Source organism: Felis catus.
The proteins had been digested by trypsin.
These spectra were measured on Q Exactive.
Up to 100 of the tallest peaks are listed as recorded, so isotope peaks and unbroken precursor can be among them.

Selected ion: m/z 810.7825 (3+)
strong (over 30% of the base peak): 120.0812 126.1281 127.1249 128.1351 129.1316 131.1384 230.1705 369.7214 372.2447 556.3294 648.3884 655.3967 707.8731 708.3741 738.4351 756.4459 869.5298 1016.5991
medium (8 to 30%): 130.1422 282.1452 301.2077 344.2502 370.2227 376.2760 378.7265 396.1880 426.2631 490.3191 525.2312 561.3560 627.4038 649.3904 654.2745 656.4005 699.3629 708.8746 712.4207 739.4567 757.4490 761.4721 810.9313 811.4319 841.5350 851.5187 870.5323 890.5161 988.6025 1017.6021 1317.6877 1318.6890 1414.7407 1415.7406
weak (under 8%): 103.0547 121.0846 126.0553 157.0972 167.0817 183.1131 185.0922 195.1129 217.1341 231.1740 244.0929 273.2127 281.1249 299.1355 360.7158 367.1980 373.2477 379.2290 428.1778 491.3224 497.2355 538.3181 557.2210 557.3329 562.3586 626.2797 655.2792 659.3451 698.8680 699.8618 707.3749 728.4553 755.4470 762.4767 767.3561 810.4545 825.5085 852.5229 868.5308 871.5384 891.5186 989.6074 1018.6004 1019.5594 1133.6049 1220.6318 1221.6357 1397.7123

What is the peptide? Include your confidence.
(tmt)-AAPSVTLFPPSNEELSANK(tmt)
Match confidence: 0.99

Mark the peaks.
376.2760 y1 | 490.3191 y2 | 561.3560 y3 | 648.3884 y4 | 761.4721 y5 | 890.5161 y6 | 1019.5594 y7 | 1133.6049 y8 | 1220.6318 y9 | 1317.6877 y10 | 659.3451 y10^2 | 1414.7407 y11 | 707.8731 y11^2 | 301.2077 b1 | 372.2447 b2 | 556.3294 b4 | 655.3967 b5 | 756.4459 b6 | 869.5298 b7 | 1016.5991 b8 | 1397.7123 y11-NH3 | 698.8680 y11-H2O^2 | 699.3629 y11-NH3^2 | 538.3181 b4-H2O | 738.4351 b6-H2O | 851.5187 b7-H2O | 273.2127 a1 | 344.2502 a2 | 627.4038 a5 | 728.4553 a6 | 841.5350 a7 | 988.6025 a8 | 157.0972 int. PS-CO | 167.0817 int. PS-H2O | 185.0922 int. PS | 195.1129 int. PP | 244.0929 int. NE | 281.1249 int. PSN-H2O | 282.1452 int. PPS | 299.1355 int. PSN | 396.1880 int. PPSN | 428.1778 int. PSNE | 525.2312 int. PPSNE | 557.2210 int. PSNEE | 654.2745 int. PPSNEE | 120.0812 imm(F) | 230.1705 intact tag | 126.1281 reporter | 127.1249 reporter | 128.1351 reporter | 129.1316 reporter | 130.1422 reporter | 131.1384 reporter | 121.0846 imm(F)+i | 231.1740 intact tag+i | 373.2477 b2+i | 491.3224 y2+i | 557.3329 b4+i | 562.3586 y3+i | 649.3904 y4+i | 655.2792 int. PPSNEE+i | 656.4005 b5+i | 699.8618 y11-NH3^2+i | 708.3741 y11^2+i | 708.8746 y11^2+2i | 757.4490 b6+i | 762.4767 y5+i | 852.5229 b7-H2O+i | 870.5323 b7+i | 871.5384 b7+2i | 891.5186 y6+i | 989.6074 a8+i | 1017.6021 b8+i | 1018.6004 b8+2i | 1221.6357 y9+i | 1318.6890 y10+i | 1415.7406 y11+i

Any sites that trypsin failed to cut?
None present.

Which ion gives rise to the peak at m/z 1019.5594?
m/z 1019.5594 represents y7, namely the last 7 residues (EELSANK), charge 1+.

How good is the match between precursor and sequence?
theoretical_mz=810.7809; error=+2.0 ppm.

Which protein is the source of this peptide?
Ig lambda variable (A0A291NHA0), residues 134 to 152 (shared; other genes: 3).